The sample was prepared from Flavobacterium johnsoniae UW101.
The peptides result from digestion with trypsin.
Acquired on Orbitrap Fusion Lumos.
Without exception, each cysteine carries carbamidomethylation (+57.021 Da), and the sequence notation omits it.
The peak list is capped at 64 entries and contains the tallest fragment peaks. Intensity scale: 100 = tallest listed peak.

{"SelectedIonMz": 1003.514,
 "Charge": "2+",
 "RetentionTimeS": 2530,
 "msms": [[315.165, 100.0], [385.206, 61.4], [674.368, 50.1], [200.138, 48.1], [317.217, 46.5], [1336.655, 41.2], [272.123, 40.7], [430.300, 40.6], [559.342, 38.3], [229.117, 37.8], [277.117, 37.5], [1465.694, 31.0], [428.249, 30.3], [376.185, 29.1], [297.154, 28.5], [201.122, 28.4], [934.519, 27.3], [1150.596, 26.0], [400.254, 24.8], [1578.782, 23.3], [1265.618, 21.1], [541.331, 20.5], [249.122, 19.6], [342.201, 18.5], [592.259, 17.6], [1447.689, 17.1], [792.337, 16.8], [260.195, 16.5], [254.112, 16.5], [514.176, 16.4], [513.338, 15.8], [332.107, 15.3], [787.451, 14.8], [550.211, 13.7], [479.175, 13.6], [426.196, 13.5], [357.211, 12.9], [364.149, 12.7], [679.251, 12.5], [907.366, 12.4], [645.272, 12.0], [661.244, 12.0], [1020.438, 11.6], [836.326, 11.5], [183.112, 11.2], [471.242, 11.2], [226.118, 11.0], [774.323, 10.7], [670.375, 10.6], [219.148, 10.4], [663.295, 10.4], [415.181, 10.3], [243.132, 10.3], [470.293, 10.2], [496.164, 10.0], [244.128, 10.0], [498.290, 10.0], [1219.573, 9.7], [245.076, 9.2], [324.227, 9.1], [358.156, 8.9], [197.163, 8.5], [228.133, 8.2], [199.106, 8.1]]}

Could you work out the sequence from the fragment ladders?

The precursor is at m/z 1003.514, its charge is 2+, and its neutral mass is 2005.013 Da.

Stepping through the y ions from the C-terminus, beginning from water plus a proton (19.018):
y2 260.195: +241.177 = a gap that could be K + L/I
y3 317.217: +57.022 = G
y4 430.300: +113.083 = L/I
y5 559.342: +129.042 = E
y6 674.368: +115.026 = D
y7 787.451: +113.083 = L/I
y8 934.519: +147.068 = F
y10 1150.596: +216.077 = a gap that could be D + T, or E + S
y11 1265.618: +115.022 = D
y12 1336.655: +71.037 = A
y13 1465.694: +129.039 = E
y14 1578.782: +113.088 = L/I
Interval from the last y ion to the full peptide (MH+): 427.24 = a gap of unknown composition

b ions in order from the N-terminus, measured from a proton (1.007):
b2 200.138: +199.131 = a gap that could be A + K
b3 315.165: +115.027 = D
b4 428.249: +113.084 = L/I
b5 541.331: +113.082 = L/I
b6 670.375: +129.044 = E
b? 1219.573: +549.198 = a gap of unknown composition
b? 1447.689: +228.116 = a gap that could be D + L/I, or E + V

These steps get as far as [199.131 Da]DLLEAD[216.077 Da]FLDELG[241.177 Da], leaving the gaps open. L = Leu or Ile.

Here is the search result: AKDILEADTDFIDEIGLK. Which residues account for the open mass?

AK accounts for the 199.131 gap (calc. 199.132).
TD accounts for the 216.077 gap (calc. 216.075).
LK accounts for the 241.177 gap (calc. 241.179).
Calculated mass 2005.026 Da; observed 2005.013 Da.

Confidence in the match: 99%
Assigned peaks: 183.112: b2-NH3 | 200.138: b2 | 201.122: int DI-CO | 229.117: int DI | 243.132: int LE | 244.128: int KD | 245.076: int DE | 260.195: y2 | 297.154: b3-H2O | 315.165: b3 | 317.217: y3 | 332.107: int DTD | 342.201: int DIL | 357.211: int KDI | 358.156: int IDE | 364.149: int TDF | 376.185: int DFI | 400.254: a4 | 415.181: int DEIG | 428.249: b4 | 430.300: y4 | 470.293: int KDIL | 471.242: int DILE | 479.175: int DTDF | 513.338: a5 | 541.331: b5 | 559.342: y5 | 670.375: b6 | 674.368: y6 | 787.451: y7 | 934.519: y8 | 1150.596: y10 | 1219.573: b11 | 1265.618: y11 | 1336.655: y12 | 1447.689: b13 | 1465.694: y13 | 1578.782: y14